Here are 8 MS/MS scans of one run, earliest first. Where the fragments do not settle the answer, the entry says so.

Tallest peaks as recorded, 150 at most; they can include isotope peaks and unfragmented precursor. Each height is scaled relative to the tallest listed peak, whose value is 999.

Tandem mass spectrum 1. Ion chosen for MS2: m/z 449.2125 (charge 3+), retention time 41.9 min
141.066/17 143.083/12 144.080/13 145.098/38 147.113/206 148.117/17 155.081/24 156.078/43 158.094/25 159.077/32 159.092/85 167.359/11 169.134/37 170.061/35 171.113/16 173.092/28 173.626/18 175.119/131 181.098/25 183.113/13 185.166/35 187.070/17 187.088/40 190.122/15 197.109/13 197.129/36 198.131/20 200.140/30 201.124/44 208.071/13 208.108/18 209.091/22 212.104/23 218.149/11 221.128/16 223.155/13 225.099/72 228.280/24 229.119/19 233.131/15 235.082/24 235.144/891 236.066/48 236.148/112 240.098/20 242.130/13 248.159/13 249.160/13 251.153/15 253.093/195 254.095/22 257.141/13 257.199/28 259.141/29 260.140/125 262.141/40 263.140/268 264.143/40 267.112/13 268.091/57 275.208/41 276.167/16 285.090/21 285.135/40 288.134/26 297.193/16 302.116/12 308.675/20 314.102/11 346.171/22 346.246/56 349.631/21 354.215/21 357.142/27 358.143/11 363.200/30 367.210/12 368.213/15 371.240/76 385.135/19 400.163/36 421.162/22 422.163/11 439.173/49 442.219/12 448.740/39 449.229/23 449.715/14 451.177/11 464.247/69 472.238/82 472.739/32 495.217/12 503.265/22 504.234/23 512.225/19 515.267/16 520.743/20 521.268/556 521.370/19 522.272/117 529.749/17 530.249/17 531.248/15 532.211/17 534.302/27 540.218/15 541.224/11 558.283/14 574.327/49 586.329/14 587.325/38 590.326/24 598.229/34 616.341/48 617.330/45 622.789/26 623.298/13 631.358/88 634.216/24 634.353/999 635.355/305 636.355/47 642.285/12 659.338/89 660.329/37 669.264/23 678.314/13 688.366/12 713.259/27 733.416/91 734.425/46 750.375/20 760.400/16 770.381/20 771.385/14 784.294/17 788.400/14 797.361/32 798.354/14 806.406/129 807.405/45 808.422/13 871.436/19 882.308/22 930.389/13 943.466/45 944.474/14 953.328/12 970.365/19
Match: TWDHFTDD[Dehydrated]AKK [0.35]; TWDHFTD[Dehydrated]DAKK [0.30]; TWDHFT[Dehydrated]DDAKK [0.20]
The peaks do not settle the modification site.
Ion assignments under the best match: 147.113 y1, 806.406 y7, 260.140 a2, 659.338 y6, 159.092 imm(W), 472.238 y8++, 346.246 y3, 943.466 y8, 807.405 y7 iso1, 275.208 y2, 472.739 y8++ iso1, 257.199 y2-H2O, 622.789 y10++, 288.134 b2, 520.743 y9-H2O++, 512.225 a4, 173.626 y3++, 148.117 y1 iso1, 529.749 y9++, 530.249 y9++ iso1, 540.218 b4, 944.474 y8 iso1, 558.283 y5, 788.400 y7-H2O

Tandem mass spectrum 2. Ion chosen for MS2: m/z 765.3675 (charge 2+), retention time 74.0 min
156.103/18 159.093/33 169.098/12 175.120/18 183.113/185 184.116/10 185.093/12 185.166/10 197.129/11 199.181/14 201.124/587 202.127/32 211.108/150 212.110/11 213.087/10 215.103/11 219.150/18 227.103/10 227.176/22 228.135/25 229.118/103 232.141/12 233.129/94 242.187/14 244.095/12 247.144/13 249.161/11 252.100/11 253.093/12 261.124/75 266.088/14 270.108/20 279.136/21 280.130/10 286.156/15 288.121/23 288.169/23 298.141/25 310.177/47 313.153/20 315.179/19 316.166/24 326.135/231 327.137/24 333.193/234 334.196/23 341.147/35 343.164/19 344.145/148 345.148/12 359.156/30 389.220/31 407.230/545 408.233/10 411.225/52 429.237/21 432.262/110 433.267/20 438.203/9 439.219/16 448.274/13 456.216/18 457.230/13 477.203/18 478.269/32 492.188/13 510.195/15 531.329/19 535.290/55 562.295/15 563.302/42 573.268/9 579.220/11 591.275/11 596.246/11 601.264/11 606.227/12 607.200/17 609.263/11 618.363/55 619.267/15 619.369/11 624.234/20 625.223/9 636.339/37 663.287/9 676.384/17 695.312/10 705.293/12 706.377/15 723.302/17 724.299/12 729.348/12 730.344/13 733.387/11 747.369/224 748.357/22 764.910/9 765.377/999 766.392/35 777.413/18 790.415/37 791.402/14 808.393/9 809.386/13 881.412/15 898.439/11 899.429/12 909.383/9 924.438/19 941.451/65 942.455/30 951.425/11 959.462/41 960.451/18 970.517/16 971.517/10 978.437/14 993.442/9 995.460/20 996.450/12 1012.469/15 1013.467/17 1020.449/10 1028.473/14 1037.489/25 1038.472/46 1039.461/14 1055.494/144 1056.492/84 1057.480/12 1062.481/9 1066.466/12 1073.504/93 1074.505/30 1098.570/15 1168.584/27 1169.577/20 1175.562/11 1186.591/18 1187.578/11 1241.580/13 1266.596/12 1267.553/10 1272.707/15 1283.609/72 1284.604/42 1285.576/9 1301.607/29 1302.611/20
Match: no peptide assigned

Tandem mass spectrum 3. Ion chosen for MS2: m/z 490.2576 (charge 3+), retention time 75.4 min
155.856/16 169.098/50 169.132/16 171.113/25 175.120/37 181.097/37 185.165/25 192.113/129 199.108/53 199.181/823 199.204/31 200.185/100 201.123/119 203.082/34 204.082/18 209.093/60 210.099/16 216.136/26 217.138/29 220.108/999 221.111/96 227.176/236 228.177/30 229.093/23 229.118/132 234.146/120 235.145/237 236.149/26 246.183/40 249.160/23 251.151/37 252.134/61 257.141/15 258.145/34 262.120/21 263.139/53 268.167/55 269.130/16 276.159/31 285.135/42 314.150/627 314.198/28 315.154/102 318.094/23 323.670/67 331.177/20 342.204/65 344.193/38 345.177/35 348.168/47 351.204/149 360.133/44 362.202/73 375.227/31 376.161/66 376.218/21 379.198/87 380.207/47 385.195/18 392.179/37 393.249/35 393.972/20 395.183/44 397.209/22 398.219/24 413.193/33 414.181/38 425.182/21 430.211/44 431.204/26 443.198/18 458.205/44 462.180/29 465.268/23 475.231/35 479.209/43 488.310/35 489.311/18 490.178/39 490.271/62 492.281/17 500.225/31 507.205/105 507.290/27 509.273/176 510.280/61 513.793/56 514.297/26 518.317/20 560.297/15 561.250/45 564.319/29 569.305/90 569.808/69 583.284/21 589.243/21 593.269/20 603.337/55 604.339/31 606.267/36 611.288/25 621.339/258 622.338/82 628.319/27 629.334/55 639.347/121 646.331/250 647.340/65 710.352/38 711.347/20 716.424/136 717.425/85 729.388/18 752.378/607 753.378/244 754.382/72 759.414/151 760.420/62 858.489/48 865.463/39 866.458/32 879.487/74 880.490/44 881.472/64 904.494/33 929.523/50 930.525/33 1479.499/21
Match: YKEPAVIHFQSK with a sodium ion in place of a proton (+21.982 Da) (unlocalised) [0.90]
Ion assignments: 646.331 y5, 509.273 y4, 759.414 y6, 234.146 y2, 362.202 y3, 323.670 y5++, 647.340 y5 iso1, 760.420 y6 iso1, 510.280 y4 iso1, 513.793 y9++, 929.523 y8, 858.489 y7, 380.207 y6++, 344.193 y3-H2O, 710.352 b6, 345.177 y3-NH3, 930.525 y8 iso1, 628.319 y5-H2O, 216.136 y2-H2O, 514.297 y9++ iso1, 611.288 b5, 465.268 y8++, 425.182 b3-H2O, 583.284 a5, 593.269 b5-H2O, 443.198 b3

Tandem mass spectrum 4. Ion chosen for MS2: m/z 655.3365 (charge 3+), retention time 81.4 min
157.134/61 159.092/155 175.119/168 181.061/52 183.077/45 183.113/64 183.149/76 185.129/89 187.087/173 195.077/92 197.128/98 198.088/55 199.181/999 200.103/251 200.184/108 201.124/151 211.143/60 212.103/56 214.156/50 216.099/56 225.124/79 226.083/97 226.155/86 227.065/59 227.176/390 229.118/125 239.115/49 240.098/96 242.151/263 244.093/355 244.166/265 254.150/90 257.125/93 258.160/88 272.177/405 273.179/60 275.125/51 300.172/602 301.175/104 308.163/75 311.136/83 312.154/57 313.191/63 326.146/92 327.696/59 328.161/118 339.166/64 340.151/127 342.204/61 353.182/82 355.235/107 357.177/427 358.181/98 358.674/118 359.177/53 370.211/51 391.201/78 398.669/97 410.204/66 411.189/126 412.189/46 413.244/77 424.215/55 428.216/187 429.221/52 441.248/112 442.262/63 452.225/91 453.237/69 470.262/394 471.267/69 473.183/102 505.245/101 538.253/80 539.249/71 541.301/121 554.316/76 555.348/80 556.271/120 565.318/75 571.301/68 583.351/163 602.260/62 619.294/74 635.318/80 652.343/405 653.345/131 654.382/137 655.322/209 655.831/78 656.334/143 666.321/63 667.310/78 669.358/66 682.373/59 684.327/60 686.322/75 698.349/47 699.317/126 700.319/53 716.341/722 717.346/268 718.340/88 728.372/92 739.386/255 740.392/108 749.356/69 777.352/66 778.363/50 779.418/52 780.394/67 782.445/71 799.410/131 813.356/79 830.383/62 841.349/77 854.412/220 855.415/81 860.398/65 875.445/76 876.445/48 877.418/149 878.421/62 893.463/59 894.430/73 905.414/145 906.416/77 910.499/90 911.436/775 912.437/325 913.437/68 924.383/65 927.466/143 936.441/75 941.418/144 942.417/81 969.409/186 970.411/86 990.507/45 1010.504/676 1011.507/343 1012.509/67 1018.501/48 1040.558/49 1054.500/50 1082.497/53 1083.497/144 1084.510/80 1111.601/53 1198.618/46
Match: ILQDIAQQLQ[Ammonia-loss]NPNNM[Oxidation]PK [0.60]; ILQDIAQQLQN[Ammonia-loss]PNNM[Oxidation]PK [0.10]
The peaks do not settle the modification site.
Ion assignments under the best match: 199.181 a2, 716.341 y6, 357.177 internal LQD, 652.343 y6-CH4SO, 470.262 b4, 227.176 b2, 717.346 y6 iso1, 244.166 y2, 428.216 internal QDIA, 583.351 b5, 877.418 y8-CH4SO, 941.418 y8, 653.345 y6-CH4SO iso1, 699.317 y6-NH3, 328.161 internal AQQ, 358.674 y6++, 441.248 y4-CH4SO, 200.184 a2 iso1, 355.235 b3, 473.183 internal PNNM[Oxidation], 505.245 y4, 358.181 internal LQD iso1, 326.146 internal NPN, 910.499 b8, 226.155 y2-H2O, 353.182 internal QLQ[Ammonia-loss], 942.417 y8 iso1, 555.348 a5, 813.356 y7-NH3, 391.201 y3, 619.294 y5, 782.445 b7, 471.267 b4 iso1, 453.237 b4-NH3, 924.383 y8-NH3, 339.166 internal LQ[Ammonia-loss]N, 602.260 y5-NH3, 830.383 y7, 878.421 y8-CH4SO iso1, 359.177 y6++ iso1, 700.319 y6-NH3 iso1, 429.221 internal QDIA iso1, 370.211 internal QQL, 1054.500 y9, 990.507 y9-CH4SO

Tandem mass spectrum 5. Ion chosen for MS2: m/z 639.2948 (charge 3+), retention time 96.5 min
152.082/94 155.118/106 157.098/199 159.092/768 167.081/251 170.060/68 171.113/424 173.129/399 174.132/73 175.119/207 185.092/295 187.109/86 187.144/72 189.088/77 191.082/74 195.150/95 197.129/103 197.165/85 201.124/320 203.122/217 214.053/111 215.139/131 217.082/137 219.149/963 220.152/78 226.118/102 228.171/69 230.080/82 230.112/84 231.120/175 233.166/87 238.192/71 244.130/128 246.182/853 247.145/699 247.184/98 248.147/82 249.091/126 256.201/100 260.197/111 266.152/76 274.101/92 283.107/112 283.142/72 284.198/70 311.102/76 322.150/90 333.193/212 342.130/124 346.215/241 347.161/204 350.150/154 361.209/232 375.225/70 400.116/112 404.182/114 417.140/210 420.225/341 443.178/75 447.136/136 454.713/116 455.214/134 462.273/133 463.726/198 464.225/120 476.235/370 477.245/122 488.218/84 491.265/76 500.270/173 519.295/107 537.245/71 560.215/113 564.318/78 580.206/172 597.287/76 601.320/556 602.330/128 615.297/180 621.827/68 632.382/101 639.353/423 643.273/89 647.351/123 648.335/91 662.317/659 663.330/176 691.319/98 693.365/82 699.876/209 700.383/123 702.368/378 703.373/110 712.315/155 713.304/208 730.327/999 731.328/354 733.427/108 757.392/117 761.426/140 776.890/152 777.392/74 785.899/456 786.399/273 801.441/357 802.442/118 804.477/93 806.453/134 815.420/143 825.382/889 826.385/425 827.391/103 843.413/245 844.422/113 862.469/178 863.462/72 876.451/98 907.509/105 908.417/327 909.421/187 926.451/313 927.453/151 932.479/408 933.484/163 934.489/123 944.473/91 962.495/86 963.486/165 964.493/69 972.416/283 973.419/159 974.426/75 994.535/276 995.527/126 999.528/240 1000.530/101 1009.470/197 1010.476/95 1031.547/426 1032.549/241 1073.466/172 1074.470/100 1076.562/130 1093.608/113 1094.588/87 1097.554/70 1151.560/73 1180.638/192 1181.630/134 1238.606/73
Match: [Acetyl]-KITDDDLTM[Oxidation]YWDDVK [0.90]
Ion assignments: 730.327 b6, 825.382 y6, 246.182 y2, 159.092 imm(W), 662.317 y5, 826.385 y6 iso1, 171.113 b1, 476.235 y4, 731.328 b6 iso1, 908.417 y7-CH4SO, 926.451 b8-H2O, 972.416 y7, 843.413 b7, 361.209 y3, 417.140 internal WDD, 713.304 b6-NH3, 463.726 b8-H2O++, 1009.470 y8-CH4SO, 909.421 y7-CH4SO iso1, 615.297 b5, 500.270 b4, 580.206 internal YWDD, 1073.466 y8, 973.419 y7 iso1, 712.315 b6-H2O, 927.453 b8-H2O iso1, 815.420 a7, 447.136 internal TDDD, 464.225 b8-H2O++ iso1, 404.182 y6-H2O++, 844.422 b7 iso1, 827.391 y6 iso2, 256.201 a2, 1074.470 y8 iso1, 247.184 y2 iso1, 1010.476 y8-CH4SO iso1, 944.473 b8, 230.112 y4-NH3++, 597.287 b5-H2O, 974.426 y7 iso2, 284.198 b2, 228.171 y2-H2O

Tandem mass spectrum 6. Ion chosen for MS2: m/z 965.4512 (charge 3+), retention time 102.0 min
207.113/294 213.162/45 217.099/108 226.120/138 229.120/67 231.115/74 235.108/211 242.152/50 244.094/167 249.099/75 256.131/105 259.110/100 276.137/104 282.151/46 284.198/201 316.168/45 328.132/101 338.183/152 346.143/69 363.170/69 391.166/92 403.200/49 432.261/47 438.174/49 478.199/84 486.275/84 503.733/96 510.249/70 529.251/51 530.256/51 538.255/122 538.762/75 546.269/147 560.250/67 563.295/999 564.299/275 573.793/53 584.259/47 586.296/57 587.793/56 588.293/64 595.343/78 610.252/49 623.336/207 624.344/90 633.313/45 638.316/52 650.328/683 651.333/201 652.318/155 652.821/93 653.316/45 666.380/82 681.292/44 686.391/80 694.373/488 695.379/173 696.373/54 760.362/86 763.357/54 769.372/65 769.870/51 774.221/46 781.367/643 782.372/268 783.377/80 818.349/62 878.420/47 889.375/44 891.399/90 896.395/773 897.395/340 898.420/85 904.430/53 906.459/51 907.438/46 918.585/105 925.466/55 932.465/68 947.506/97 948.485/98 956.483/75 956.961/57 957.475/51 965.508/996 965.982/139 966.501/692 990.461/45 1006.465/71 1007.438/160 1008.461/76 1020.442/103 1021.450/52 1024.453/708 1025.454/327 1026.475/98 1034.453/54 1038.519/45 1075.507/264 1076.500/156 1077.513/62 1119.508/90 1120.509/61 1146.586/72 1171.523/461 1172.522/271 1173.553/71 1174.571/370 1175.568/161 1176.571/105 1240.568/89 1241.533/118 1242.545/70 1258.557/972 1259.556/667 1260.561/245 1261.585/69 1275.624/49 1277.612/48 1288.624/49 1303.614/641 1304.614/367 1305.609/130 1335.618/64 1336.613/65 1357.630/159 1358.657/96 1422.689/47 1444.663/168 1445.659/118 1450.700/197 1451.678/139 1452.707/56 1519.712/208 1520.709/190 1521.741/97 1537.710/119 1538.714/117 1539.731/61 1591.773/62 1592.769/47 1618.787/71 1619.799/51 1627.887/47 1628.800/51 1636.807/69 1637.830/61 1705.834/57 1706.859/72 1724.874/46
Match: AIVMAHAP[Oxidation]DH[Oxidation]VEFSVSFQDMSPQYR [0.75]
Ion assignments: 563.295 y4, 1258.557 y10, 896.395 y7, 1024.453 y8, 650.328 y5, 1259.556 y10 iso1, 781.367 y6, 1303.614 b12, 694.373 b7, 1171.523 y9, 1174.571 b11, 1304.614 b12 iso1, 897.395 y7 iso1, 1025.454 y8 iso1, 207.113 internal FS-CO, 564.299 y4 iso1, 1172.522 y9 iso1, 782.372 y6 iso1, 1075.507 b10, 1260.561 y10 iso2, 235.108 internal FS, 1519.712 b14-H2O, 623.336 b6, 651.333 y5 iso1, 284.198 b3, 1450.700 b13, 1520.709 b14-H2O iso1, 695.379 b7 iso1, 1444.663 y12, 244.094 internal QD, 1175.568 b11 iso1, 1007.438 y8-NH3, 1357.630 y11, 652.318 b12++, 338.183 y2, 546.269 y4-NH3, 226.120 internal PQ, 1305.609 b12 iso2, 538.255 b10++, 1537.710 b14, 1445.659 y12 iso1, 1241.533 y10-NH3, 1538.714 b14 iso1, 217.099 internal FS-H2O, 1176.571 b11 iso2, 276.137 internal FQ, 503.733 y8-H2O++, 652.821 b12++ iso1, 624.344 b6 iso1, 1240.568 y21++, 760.362 b14-H2O++, 478.199 internal SFQD, 486.275 b5, 666.380 a7, 783.377 y6 iso2, 595.343 a6, 231.115 internal VM, 1618.787 b15-H2O, 1242.545 y10-NH3 iso1, 363.170 internal SFQ, 229.120 internal VE, 769.372 b14++, 588.293 b11++ iso1, 587.793 b11++, 763.357 y6-H2O, 904.430 b9-H2O, 1619.799 b15-H2O iso1, 769.870 b14++ iso1, 529.251 b10-H2O++, 1275.624 a12, 610.252 internal P[Oxidation]DH[Oxidation]VE, 1422.689 a13, 282.151 y4++, 213.162 internal IV

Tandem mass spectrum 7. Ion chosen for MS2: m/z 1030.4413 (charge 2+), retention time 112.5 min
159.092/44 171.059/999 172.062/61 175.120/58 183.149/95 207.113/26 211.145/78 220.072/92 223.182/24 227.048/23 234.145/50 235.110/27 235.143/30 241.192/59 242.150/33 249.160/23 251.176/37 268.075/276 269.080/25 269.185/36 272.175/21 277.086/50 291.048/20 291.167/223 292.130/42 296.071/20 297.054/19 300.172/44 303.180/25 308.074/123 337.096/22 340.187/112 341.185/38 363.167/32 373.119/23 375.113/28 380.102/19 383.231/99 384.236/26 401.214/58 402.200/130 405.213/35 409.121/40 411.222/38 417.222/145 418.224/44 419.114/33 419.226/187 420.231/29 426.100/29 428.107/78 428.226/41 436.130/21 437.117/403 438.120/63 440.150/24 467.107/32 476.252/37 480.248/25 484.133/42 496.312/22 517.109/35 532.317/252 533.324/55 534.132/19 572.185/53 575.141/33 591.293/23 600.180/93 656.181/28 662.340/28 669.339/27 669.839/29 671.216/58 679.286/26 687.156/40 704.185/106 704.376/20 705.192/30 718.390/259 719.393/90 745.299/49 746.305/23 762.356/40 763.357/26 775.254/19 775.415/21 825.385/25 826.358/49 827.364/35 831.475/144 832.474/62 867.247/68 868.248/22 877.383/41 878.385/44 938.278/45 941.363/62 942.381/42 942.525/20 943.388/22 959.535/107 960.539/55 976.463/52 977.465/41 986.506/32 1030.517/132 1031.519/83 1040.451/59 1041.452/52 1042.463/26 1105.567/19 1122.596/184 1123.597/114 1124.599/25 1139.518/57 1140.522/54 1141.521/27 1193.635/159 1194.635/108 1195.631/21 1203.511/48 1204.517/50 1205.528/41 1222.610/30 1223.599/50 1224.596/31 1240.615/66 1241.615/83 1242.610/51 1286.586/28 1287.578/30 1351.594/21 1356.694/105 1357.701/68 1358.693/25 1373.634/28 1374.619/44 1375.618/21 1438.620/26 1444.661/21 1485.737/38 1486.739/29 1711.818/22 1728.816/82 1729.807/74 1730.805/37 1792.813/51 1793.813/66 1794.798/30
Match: no confident match

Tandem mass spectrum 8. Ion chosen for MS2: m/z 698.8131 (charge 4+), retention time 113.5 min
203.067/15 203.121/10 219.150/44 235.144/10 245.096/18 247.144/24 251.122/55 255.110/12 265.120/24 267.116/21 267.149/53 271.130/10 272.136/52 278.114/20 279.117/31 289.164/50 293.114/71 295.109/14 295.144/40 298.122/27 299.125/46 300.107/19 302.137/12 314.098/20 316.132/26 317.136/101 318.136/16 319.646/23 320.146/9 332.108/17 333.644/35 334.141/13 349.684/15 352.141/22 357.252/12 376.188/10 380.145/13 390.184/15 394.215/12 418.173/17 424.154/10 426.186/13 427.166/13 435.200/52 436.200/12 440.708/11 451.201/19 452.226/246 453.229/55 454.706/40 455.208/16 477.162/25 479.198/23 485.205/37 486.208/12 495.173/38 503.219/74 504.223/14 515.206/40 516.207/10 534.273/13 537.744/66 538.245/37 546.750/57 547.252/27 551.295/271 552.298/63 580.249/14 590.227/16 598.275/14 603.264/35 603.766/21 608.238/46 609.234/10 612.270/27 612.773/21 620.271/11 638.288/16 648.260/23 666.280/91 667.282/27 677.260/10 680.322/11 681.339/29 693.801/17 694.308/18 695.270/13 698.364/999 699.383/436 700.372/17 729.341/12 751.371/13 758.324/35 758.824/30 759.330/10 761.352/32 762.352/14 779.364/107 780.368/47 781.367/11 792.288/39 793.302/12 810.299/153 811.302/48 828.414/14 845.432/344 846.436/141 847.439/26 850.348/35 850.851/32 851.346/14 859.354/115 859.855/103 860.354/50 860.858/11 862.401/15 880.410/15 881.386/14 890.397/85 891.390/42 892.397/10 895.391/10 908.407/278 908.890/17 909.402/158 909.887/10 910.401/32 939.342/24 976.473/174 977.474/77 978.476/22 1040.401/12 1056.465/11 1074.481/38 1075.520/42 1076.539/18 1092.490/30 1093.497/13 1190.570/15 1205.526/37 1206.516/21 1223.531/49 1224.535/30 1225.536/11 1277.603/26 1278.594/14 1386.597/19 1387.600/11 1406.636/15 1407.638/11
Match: [Acetyl]-HHWYLEPSMYESDVMFFVYNR [0.85]
Ion assignments: 845.432 y6, 908.407 b6, 551.295 y4, 452.226 y3, 976.473 y7, 909.402 b6 iso1, 846.436 y6 iso1, 859.354 b13++, 779.364 b5, 859.855 b13++ iso1, 317.136 b2, 666.280 b4, 890.397 b6-H2O, 977.474 y7 iso1, 503.219 b3, 293.114 internal YE, 537.744 b8-H2O++, 552.298 y4 iso1, 546.750 b8++, 453.229 y3 iso1, 251.122 internal MF-CO, 267.149 internal FF-CO, 435.200 y3-NH3, 272.136 y2-NH3, 860.354 b13++ iso2, 289.164 y2, 1223.531 b9, 780.368 b5 iso1, 299.125 b2-H2O, 608.238 internal PSMYE, 219.150 internal FV-CO, 454.706 b6++, 295.144 internal FF, 1074.481 b8-H2O, 495.173 internal YESD, 1205.526 b9-H2O, 538.245 b8-H2O++ iso1, 485.205 b3-H2O, 333.644 b4++, 850.348 b13-H2O++, 603.264 b9-H2O++, 758.324 b11++, 910.401 b6 iso2, 761.352 b5-H2O, 850.851 b13-H2O++ iso1, 279.117 internal MF, 1092.490 b8, 1224.535 b9 iso1, 758.824 b11++ iso1, 681.339 y5-NH3, 612.270 b9++, 547.252 b8++ iso1, 298.122 internal PSM-H2O, 667.282 b4 iso1, 1277.603 y10, 847.439 y6 iso2, 316.132 internal PSM, 265.120 internal YE-CO, 247.144 internal FV, 479.198 internal PSMY, 978.476 y7 iso2, 267.116 internal MY-CO, 603.766 b9-H2O++ iso1, 612.773 b9++ iso1, 314.098 internal ESD-H2O, 278.114 internal YN, 1386.597 b10, 694.308 precursor-H2O++++, 693.801 b10++, 908.890 b14++, 332.108 internal ESD, 455.208 b6++ iso1, 638.288 a4, 318.136 b2 iso1, 1190.570 y9, 349.684 y5++, 203.067 internal SD, 390.184 b5++, 1406.636 y11, 880.410 a6, 504.223 b3 iso1, 295.109 internal MY, 762.352 b5-H2O iso1, 851.346 b13-H2O++ iso2, 426.186 internal MFF, 695.270 internal PSMYES, 751.371 a5, 380.145 internal YES, 534.273 y4-NH3, 1093.497 b8 iso1, 436.200 y3-NH3 iso1, 394.215 internal FFV, 486.208 b3-H2O iso1, 302.137 internal SDV, 1387.600 b10 iso1, 1225.536 b9 iso2, 1407.638 y11 iso1, 860.858 b13++ iso3, 781.367 b5 iso2, 424.154 internal MYE, 759.330 b11++ iso2

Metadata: The sample material stems from Bombyx mori. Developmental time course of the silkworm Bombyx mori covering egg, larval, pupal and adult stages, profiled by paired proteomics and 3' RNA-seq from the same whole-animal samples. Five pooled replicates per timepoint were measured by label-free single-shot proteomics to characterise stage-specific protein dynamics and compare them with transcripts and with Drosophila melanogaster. Enzyme used for proteolysis: trypsin. Instrument = Orbitrap Exploris 480; fragmentation = HCD.